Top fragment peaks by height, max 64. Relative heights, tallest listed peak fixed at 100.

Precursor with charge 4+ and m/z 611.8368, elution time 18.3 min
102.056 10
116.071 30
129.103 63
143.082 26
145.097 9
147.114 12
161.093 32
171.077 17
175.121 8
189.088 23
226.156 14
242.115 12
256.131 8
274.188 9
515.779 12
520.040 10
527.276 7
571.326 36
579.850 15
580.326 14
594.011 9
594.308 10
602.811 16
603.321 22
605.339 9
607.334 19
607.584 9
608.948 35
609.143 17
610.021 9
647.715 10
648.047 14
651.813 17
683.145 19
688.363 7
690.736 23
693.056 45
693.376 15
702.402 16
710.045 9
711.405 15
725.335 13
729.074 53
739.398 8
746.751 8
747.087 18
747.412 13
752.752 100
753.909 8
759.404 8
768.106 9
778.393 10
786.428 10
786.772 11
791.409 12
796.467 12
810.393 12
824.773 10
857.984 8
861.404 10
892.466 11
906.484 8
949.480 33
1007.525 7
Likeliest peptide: STADEIIIRGDDGTTQKNRLLK
ID confidence: strong, 90%
Elemental formula: C102H178N32O37
Monoisotopic mass: 2443.3031 Da
Precursor mass error: +6.1 ppm
Matched intensity: 43%
Backbone bonds with an ion: 9 of 21
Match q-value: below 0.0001
Protein: DNA-directed RNA polymerase subunit beta (rpoB, A0A8S0VVU2)
Protein's organism: Acididesulfobacillus acetoxydans
Labelled peaks: y1 = 147.114, y10^2 = 579.850, y15^2 = 857.984, y16^3 = 610.021, y17^3 = 647.715, y18^3 = 690.736, y19^3 = 729.074, y20^3 = 752.752, y21^3 = 786.428, b2 = 189.088, y1-18 = 129.103, b2-18 = 171.077, b3-18 = 242.115, b18-18^2 = 949.480, a2 = 161.093, precursor-18^4 = 607.334, precursor-17^4 = 607.584, E immonium = 102.056, y17^3 M+1 = 648.047

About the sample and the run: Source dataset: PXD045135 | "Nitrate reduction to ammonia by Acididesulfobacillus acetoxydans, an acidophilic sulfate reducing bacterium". Biological source: Acididesulfobacillus acetoxydans. Protease: trypsin. MS/MS on Orbitrap Exploris 480, fragmentation by HCD.